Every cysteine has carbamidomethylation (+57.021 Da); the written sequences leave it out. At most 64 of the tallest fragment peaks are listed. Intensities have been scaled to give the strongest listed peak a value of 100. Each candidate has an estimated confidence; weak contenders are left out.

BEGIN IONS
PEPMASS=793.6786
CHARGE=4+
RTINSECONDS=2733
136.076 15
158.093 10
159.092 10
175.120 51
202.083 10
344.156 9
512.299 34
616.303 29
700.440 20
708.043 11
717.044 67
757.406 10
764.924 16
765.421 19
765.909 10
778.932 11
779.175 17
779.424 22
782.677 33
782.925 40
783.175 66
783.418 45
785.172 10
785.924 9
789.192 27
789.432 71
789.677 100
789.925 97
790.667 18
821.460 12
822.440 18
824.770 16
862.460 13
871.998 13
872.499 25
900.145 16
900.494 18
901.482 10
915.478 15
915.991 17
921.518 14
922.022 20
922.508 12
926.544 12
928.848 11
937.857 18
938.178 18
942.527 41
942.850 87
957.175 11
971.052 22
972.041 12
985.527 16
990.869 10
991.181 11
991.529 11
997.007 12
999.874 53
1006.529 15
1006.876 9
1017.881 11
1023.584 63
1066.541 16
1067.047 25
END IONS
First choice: NSQPNRYTNRVVTLWYRPPELLLGER (confidence 99%)
Molecular formula: C142H223N43O40
Theoretical neutral mass: 3170.6737 Da
Precursor error: +3.6 ppm
Intensity explained: 62%
Residues whose order the peaks leave open: N1-S2, Q3-R10, P19-E20, G24-E25
Ion assignments: y1 +R (175.12); y6 (700.44); y8 +PE (926.54); y9 +P (1023.58); y9++ (512.30); y12++ +WYR (764.92); y13++ +L (821.46); y14++ +T (872.00); y15++ +V (921.52); y16++ +V (971.05); y24+++ (990.87); b2 +NS (202.08); b10++ (616.30); b13++ +VVT (765.91); b14++ +L (822.44); b15++ +W (915.48); b16++ +Y (997.01); b17+++ +R (717.04); b20+++ +PPE (824.77); b21+++ +L (862.46); b22+++ +L (900.15); b23+++ +L (937.86); b25+++ +GE (999.87); y1-NH3 (158.09); y3-NH3 (344.16); b17-NH3++ (1066.54); precursor-H2O++++ (789.19); precursor-NH3++++ (789.43); immonium Y (136.08); immonium W (159.09); y12++ iso1 (765.42); precursor-NH3++++ iso1 (789.68); precursor-NH3++++ iso2 (789.93); y14++ iso1 (872.50); y15++ iso1 (922.02); b17-NH3++ iso1 (1067.05)

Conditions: The biological source of the sample is Homo sapiens. Digestion was done with trypsin. MS/MS fragmentation: HCD.